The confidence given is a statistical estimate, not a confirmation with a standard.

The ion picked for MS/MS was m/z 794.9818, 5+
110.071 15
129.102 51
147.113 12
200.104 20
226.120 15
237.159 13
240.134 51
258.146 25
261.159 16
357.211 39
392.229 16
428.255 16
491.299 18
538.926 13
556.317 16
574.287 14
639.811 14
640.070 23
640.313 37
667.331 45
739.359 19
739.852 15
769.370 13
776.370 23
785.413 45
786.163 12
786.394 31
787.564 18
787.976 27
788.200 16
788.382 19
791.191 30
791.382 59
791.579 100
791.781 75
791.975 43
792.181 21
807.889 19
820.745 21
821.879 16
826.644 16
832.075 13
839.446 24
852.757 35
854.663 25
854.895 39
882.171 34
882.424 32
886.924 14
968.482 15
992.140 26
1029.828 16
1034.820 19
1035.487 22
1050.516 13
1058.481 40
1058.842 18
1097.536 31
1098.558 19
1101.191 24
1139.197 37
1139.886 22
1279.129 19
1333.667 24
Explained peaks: 147.113 is y1; 261.159 is y2; 739.359 is y13++; 807.889 is y14++; 538.926 is y14+++; 852.757 is y22+++; 1101.191 is y28+++; 258.146 is b2; 357.211 is b3; 428.255 is b4; 556.317 is b5; 129.102 is y1-H2O; 240.134 is b2-H2O; 791.191 is prec-H2O^5; 791.382 is prec-NH3^5; 110.071 is imm H; 791.579 is prec-NH3^5 isotope; 791.781 is prec-NH3^5 2nd isotope; 791.975 is prec-NH3^5 3rd isotope
Candidates, best first:
1. EKVAQLEAQC[+57.0215]QEPC[+57.0215]KDTVQIHDITGKDC[+57.0215]QDIANK via the M+1 peak (moderate, 80%)
Neutral mass: 3969.873 Da (M+1 peak)

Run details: The sample was obtained from Homo sapiens. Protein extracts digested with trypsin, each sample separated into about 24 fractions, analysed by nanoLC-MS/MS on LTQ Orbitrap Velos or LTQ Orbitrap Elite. Digestion was done with trypsin. Ion dissociation was performed by HCD.